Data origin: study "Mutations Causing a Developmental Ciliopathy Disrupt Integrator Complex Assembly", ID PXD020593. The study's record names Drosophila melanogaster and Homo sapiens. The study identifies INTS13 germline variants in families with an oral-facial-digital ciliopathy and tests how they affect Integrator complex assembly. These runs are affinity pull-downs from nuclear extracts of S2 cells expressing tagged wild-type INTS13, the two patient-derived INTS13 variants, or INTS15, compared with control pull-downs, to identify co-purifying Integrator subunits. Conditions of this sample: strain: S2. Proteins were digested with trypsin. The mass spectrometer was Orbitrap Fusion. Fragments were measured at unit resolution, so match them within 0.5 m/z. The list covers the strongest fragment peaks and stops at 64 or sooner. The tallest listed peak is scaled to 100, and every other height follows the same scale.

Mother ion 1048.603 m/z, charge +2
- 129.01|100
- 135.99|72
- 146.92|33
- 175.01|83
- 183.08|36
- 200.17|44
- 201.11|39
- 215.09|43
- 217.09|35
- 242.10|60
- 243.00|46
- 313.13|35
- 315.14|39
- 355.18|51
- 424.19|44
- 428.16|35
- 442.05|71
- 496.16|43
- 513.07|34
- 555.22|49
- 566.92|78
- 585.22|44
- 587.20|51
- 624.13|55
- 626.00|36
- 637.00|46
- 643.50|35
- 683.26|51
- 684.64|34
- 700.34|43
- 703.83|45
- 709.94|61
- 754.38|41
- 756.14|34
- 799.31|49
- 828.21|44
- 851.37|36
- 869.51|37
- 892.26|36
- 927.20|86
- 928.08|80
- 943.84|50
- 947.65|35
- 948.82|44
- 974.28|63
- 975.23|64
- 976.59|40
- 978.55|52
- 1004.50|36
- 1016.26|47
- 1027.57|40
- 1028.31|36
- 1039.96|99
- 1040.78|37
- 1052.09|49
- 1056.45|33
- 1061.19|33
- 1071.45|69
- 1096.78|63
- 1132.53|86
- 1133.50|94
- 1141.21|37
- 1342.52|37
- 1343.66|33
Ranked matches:
1. EAIQLQAPIPHVVIGNQIR (firm, 99%)
PTMs: none
Theoretical neutral mass: 2095.1902 Da
Share of listed intensity explained: 20%
Organism: Drosophila melanogaster
Peak identities: y_1 at 175.01; y_5 at 587.20; y_6 at 700.34; y_7 at 799.31; y_10 at 1132.53; y_10^2 at 566.92; b_4 at 442.05; b_5 at 555.22; b_6 at 683.26; b_7 at 754.38; b_8 at 851.37